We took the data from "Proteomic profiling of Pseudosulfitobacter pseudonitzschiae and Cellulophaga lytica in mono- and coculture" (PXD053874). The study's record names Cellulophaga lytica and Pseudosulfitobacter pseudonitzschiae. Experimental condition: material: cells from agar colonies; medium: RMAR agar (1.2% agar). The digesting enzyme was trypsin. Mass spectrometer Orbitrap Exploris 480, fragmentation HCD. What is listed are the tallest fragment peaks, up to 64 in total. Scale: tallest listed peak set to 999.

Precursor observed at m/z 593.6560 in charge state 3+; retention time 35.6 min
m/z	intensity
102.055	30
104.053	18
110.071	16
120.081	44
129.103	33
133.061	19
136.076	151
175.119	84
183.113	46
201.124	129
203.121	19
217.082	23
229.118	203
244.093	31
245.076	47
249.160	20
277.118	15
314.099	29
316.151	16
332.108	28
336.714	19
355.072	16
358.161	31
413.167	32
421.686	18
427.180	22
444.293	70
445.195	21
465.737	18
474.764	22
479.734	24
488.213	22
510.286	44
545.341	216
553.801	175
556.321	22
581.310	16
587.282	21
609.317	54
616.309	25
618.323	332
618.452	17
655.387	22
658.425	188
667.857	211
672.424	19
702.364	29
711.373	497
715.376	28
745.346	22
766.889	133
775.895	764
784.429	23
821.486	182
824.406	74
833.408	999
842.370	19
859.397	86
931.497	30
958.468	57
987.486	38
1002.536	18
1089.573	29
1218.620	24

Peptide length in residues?
Number of residues: 15.

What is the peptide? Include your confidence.
DQKPFENVYLTGLVR
Chance of being right: 99%
Competing matches: none in contention

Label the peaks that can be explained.
102.055 (imm. E), 120.081 (imm. F), 136.076 (imm. Y), 175.119 (y1), 244.093 (b2), 421.686 (b7-NH3^2), 444.293 (y4), 479.734 (b8^2), 488.213 (internal-PFEN), 545.341 (y5), 587.282 (internal-PFENV), 616.309 (b5), 658.425 (y6), 745.346 (b6), 821.486 (y7), 842.370 (b7-NH3), 859.397 (b7), 958.468 (b8)

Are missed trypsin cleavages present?
Zero.

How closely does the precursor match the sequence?
By calculation the m/z is 593.6527, which means an error of +5.6 ppm.

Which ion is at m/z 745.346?
The annotation at m/z 745.346 is b6, which stands for the first 6 residues (DQKPFE), charge 1+.

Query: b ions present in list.
b2, b5, b6, b7 and b8.